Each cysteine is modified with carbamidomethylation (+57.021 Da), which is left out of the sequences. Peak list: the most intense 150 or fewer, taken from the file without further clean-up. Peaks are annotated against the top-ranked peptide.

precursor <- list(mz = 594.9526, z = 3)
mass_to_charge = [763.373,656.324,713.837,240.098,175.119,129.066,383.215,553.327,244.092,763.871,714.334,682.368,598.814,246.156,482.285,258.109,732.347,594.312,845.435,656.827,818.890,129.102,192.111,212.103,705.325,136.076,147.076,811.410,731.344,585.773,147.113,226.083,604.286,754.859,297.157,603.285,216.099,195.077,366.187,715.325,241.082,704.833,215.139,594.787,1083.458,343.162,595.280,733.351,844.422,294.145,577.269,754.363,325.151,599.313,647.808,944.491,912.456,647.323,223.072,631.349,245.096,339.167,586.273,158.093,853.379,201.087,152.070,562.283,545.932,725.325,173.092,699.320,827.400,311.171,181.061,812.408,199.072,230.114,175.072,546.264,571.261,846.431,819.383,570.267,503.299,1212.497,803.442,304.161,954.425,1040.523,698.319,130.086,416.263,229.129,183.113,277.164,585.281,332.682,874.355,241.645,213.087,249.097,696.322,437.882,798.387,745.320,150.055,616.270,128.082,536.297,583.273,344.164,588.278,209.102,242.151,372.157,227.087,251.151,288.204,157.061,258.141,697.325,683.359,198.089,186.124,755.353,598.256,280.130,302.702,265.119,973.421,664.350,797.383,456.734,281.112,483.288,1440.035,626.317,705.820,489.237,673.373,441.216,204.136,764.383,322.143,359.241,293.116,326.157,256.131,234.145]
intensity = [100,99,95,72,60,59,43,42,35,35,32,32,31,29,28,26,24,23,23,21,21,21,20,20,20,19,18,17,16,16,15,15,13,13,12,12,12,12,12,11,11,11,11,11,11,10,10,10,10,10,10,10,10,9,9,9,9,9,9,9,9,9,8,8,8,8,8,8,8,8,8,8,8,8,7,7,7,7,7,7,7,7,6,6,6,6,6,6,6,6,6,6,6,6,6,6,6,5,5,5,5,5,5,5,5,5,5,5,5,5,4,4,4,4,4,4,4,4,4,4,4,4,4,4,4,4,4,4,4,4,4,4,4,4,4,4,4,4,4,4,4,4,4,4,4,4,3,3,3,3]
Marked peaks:
175.119	y(1)
246.156	y(2)
383.215	y(3)
192.111	y(3) 2+
482.285	y(4)
241.645	y(4) 2+
553.327	y(5)
277.164	y(5) 2+
682.368	y(6)
811.410	y(7)
912.456	y(8)
456.734	y(8) 2+
1040.523	y(9)
598.814	y(10) 2+
656.324	y(11) 2+
713.837	y(12) 2+
763.373	y(13) 2+
827.400	y(14) 2+
258.109	b(2)
158.093	y(1)-NH3
229.129	y(2)-NH3
366.187	y(3)-NH3
536.297	y(5)-NH3
664.350	y(6)-H2O
332.682	y(6)-H2O 2+
647.323	y(11)-H2O 2+
647.808	y(11)-NH3 2+
704.833	y(12)-H2O 2+
705.325	y(12)-NH3 2+
754.363	y(13)-H2O 2+
754.859	y(13)-NH3 2+
818.890	y(14)-NH3 2+
240.098	b(2)-H2O
241.082	b(2)-NH3
339.167	b(3)-H2O
725.325	b(6)-H2O
853.379	b(7)-H2O
954.425	b(8)-H2O
230.114	a(2)
173.092	int(EA-CO)
201.087	int(EA)
209.102	int(HA)
343.162	int(QVD)
344.164	int(QVD) iso1
483.288	y(4) iso1
599.313	y(10) 2+ iso1
656.827	y(11) 2+ iso1
705.820	y(12)-NH3 2+ iso1
714.334	y(12) 2+ iso1
763.871	y(13) 2+ iso1
812.408	y(7) iso1
Leading candidate: EQVDDRQTEEAVHAR
Assignment confidence: confident, 99%
Close rivals: nothing close
Elemental formula: C71H115N25O29
Theoretical neutral mass: 1781.8293 Da
Precursor error: +3.8 ppm
Backbone bonds with an ion: 14 of 14
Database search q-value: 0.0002
Source protein: Pyr_redox_2 domain-containing protein (wah-1, Q9U229)
Order not shown by the fragments: none

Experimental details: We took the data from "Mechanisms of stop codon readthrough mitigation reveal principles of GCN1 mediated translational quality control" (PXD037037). The study's record names Caenorhabditis elegans and Homo sapiens. Proteolysis: trypsin. MS instrument: Q Exactive HF | fragmentation: HCD.